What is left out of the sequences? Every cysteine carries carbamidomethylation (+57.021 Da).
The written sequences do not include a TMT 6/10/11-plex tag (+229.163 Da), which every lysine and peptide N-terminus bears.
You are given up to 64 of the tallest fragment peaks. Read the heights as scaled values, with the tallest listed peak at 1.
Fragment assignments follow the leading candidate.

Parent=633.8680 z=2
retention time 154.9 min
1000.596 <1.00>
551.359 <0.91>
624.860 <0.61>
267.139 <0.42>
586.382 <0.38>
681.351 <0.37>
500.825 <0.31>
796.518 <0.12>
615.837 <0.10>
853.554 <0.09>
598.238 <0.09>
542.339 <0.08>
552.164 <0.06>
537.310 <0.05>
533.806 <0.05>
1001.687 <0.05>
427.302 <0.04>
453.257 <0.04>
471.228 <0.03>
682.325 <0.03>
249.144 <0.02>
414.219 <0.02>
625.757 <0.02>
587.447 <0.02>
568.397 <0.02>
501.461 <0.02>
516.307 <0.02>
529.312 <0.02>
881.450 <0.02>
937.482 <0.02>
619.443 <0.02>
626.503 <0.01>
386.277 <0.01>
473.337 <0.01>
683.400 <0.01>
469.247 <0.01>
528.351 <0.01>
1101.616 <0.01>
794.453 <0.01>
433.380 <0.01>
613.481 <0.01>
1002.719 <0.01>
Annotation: {"267.139": "y2+", "414.219": "y3+", "471.228": "y4+", "681.351": "y6+", "794.453": "y7+", "881.450": "y8+", "386.277": "b2+", "586.382": "b4+", "796.518": "b6+", "853.554": "b7+", "1000.596": "b8+", "1101.616": "b9+", "624.860": "precursor-H2O++"}
Rank 1: GVSLPLGFTF 0.99
PTMs: only the fixed ones; Precursor mass error: -0.6 ppm; Cleavage: one end was not made by the enzyme; Order taken from the database: G1-V2, P5-L6

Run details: Source species: Homo sapiens. Recorded for this sample: fraction: 2. Digestion protease: trypsin. The spectra come from Orbitrap Fusion Lumos, and fragmentation was by CID.